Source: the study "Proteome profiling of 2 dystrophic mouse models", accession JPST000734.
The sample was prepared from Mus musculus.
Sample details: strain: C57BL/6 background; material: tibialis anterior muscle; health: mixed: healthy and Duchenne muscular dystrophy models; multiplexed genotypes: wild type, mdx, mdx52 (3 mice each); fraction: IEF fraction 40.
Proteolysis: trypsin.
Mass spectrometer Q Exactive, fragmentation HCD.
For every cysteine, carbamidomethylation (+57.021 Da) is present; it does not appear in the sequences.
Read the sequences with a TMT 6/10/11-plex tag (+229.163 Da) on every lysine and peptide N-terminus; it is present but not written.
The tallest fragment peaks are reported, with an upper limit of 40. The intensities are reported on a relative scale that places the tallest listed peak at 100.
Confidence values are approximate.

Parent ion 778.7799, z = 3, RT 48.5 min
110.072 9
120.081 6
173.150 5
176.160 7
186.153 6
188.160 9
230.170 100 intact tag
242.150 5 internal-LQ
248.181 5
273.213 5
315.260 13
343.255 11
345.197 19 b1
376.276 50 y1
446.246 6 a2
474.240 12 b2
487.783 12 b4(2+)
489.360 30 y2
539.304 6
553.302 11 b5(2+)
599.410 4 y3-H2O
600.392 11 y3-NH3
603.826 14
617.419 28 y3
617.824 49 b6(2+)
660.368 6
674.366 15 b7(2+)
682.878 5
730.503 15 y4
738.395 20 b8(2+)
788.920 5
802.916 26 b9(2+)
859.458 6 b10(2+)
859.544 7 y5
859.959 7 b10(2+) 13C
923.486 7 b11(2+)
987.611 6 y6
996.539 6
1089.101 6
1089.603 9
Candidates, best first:
1. DEE[+14.0157]KMELQEIQLK, probability 0.45
2. DEE[+14.0157]KMEIQEIQLK, probability 0.45
The I/L forms fit the peaks equally well.
Neutral mass: 2333.318 Da